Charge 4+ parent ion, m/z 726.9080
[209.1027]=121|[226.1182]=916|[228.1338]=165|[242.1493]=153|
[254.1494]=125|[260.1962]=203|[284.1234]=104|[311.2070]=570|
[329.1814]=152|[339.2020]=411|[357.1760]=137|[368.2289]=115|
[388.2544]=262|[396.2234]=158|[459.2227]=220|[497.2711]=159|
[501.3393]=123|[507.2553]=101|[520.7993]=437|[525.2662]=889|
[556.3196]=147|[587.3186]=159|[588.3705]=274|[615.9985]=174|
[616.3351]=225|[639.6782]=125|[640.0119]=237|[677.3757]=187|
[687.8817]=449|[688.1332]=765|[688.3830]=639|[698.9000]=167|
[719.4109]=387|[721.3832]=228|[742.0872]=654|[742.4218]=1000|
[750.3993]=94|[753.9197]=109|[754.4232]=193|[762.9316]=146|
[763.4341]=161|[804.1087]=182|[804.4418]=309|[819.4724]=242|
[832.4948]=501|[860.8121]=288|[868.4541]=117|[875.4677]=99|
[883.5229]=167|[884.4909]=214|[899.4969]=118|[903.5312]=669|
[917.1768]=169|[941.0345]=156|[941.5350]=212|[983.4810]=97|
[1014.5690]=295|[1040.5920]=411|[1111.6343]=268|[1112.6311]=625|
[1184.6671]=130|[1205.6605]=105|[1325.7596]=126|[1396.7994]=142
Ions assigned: y2 +IK 260.1962; y4 +GA 388.2544; y5 +I 501.3393; y6 +S 588.3705; y7 +M 719.4109; y8 +L 832.4948; y9 +A 903.5312; y10 +H 1040.5920; y10++ 520.7993; y11 +A 1111.6343; y11++ 556.3196; y13 +TL 1325.7596; y14 +A 1396.7994; y14++ 698.9000; y15++ +Q 762.9316; y16++ +L 819.4724; y17++ +K 883.5229; y18++ +D 941.0345; y19++ +F 1014.5690; y21++ +PV 1112.6311; y21+++ 742.0872; y23++ +GE 1205.6605; y23+++ 804.1087; y25+++ +GL 860.8121; y26+++ +A 884.4909; y27++++ +P 687.8817; b3 +GVP 254.1494; y15-H2O++ 753.9197; y15-NH3++ 754.4232; int. AH 209.1027; int. PAG 226.1182; int. GLG 228.1338; int. LQ 242.1493; int. GEP 284.1234; int. SIGA 329.1814; int. PAGL 339.2020; int. GLGE 357.1760; int. PAGLG 396.2234; int. PVFD 459.2227; int. PAGLGE 525.2662; int. PVFDK 587.3186; y27++++ iso1 688.1332; y27++++ iso2 688.3830; y21+++ iso1 742.4218; y15++ iso1 763.4341; y23+++ iso1 804.4418; y18++ iso1 941.5350
ID: GVPAGLGEPVFDKLQATLAHALMSIGAIK
Posterior probability: 99%
Formula: C132H218N34O37S
Calculated mass: 2903.5943 Da
Intensity explained: 83%
Protein: Chorismate synthase (aroC, A3DDD8)
Protein positions: 236-264
Observed mass: 2903.603 Da
Residues the ladder does not order: G1-V2, G5-L6, G7-E8, P9-V10, T17-L18, G26-A27, I28-K29

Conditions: Conditions of this sample: organism: SEM1b microbial consortium (Ruminiclostridium thermocellum, Coprothermobacter proteolyticus, Methanothermobacter thermautotrophicus and others); material: cells from culture; medium: spruce cellulose medium; time: 18 h. Digestion of the proteins employed trypsin. Fragment spectra were generated by HCD and measured on Q Exactive.